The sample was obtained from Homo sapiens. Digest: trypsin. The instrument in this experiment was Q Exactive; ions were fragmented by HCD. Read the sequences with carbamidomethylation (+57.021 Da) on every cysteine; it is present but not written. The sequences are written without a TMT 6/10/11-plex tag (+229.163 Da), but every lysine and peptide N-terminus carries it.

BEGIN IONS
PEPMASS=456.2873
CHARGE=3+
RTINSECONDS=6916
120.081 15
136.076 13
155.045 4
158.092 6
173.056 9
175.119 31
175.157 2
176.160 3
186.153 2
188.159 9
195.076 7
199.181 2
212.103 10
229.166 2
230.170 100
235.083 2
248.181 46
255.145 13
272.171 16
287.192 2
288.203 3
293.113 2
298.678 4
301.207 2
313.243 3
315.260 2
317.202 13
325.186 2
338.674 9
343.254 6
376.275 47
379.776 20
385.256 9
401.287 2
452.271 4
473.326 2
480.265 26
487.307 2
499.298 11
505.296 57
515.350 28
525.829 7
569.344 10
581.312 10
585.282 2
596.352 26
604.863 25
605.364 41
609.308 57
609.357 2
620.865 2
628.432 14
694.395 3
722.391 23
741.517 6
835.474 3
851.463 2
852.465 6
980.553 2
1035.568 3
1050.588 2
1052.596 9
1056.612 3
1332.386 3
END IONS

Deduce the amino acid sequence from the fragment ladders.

For the precursor at m/z 456.2873 in charge state 3+, the neutral mass is 1365.840 Da.

Take a proton (1.007) as the start and read the b series from the N-terminus:
b1 317.202: +316.195 = S with the terminal +229.16
b2 480.265: +163.063 = Y
b3 609.308: +129.043 = E
b4 722.391: +113.083 = L/I
b5 835.474: +113.083 = L/I
From the last b ion to the whole peptide (MH+ - H2O): 513.36 = a mass that would fit K(+229.16) + R

Putting the steps together: SYELL<gap 513.36>. This is not a full sequence. Each L may be isoleucine.

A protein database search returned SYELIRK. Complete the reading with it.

RK(+229.16) accounts for the 513.36 gap (calc. 513.359).
Peptide mass: 1365.839 Da (calculated).

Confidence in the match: near certain
Peak assignments: {"imm. Y": 136.076, "tag ion": 230.170, "b1": 317.202, "y1": 376.275, "y4^2": 379.776, "a2": 452.271, "b2": 480.265, "y2-NH3": 515.350, "y6^2": 525.829, "a3": 581.312, "b3": 609.308, "y3-NH3": 628.432, "a4": 694.395, "b4": 722.391, "y4-NH3": 741.517, "b5": 835.474}